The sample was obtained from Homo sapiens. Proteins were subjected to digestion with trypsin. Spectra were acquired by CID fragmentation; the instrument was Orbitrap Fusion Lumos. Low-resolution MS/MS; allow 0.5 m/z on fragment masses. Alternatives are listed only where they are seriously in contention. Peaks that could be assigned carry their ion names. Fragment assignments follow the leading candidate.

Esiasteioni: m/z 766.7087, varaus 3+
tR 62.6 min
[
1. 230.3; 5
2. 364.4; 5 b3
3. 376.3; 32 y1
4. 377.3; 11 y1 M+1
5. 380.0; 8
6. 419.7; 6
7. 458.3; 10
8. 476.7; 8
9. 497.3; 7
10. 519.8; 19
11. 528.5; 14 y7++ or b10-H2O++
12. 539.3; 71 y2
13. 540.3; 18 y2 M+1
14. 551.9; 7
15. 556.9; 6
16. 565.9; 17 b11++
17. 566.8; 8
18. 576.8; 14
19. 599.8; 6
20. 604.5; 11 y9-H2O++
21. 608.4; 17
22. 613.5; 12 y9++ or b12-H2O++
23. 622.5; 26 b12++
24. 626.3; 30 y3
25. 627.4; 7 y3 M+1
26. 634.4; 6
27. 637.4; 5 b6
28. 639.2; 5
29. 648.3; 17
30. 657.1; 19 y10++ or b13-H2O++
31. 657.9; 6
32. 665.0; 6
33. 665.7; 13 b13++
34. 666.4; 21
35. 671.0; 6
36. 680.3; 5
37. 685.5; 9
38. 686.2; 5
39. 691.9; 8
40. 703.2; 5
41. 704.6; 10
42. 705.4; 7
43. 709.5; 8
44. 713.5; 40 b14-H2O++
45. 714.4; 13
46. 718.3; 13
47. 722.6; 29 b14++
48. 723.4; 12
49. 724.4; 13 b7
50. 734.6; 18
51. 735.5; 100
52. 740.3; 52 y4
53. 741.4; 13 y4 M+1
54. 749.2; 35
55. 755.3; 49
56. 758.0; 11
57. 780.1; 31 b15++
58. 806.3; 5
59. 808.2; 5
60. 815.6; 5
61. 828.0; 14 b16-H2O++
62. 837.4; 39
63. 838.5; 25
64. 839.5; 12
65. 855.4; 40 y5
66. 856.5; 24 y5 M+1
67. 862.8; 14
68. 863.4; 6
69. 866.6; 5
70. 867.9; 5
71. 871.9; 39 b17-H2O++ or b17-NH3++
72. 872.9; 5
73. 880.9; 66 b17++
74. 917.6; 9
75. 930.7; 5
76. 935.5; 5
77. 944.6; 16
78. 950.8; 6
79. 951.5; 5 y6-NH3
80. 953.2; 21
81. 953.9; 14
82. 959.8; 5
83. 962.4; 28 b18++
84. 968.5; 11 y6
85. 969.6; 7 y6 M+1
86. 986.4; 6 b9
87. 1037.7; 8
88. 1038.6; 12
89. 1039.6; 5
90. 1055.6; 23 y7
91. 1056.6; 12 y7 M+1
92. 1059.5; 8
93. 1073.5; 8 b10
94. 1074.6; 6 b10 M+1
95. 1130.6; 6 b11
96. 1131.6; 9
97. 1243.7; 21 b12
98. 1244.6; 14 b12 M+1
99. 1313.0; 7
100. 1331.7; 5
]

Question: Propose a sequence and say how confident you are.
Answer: IIHGSESM[Oxidation]DSGISLDNSYK[TMT6plex]
Certainty: 0.99

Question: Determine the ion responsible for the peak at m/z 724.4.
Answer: That peak, m/z 724.4, is b7: the first 7 residues (IIHGSES), charge 1+.

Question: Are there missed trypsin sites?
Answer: No site was missed.

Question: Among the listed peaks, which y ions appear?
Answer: y1, y2, y3, y4, y5, y6 and y7.

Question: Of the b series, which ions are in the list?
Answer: b3, b6, b7, b9, b10, b11, b12, b13, b14, b15, b17 and b18.